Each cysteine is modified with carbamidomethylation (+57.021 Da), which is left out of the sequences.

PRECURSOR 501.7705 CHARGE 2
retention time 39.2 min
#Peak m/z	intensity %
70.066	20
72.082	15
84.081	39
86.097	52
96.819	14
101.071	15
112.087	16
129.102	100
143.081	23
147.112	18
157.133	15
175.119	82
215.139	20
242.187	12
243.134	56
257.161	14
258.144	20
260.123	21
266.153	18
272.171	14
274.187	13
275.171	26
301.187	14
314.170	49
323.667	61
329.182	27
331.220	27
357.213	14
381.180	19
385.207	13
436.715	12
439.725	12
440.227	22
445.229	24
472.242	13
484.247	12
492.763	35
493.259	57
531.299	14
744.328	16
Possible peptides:
1) LKDDAERR [very strong, 99%]
Chemical formula: C40H71N15O15; Calculated mass: 1001.5254 Da; Matched intensity: 48%; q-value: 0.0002
Fragment matches: 175.119 [y1], 323.667 [y5^2], 493.259 [parent-17^2], 86.097 [immonium L/I], 84.081 [immonium K-17], 492.763 [parent-18^2], 331.220 [y2], 445.229 [y7^2], 381.180 [y6^2], 266.153 [y4^2], 744.328 [y6-17], 112.087 [immonium R-17], 531.299 [y4], 357.213 [b3], 472.242 [b4], 436.715 [y7-17^2], 242.187 [b2]

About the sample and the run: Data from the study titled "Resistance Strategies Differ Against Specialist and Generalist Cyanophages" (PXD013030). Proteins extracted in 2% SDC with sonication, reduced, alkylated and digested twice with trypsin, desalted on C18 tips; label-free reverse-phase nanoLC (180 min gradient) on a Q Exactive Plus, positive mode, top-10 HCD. Sample conditions: organism: Synechococcus; treatment: cyanophage infection. The protease here was trypsin. Precursors were fragmented using HCD.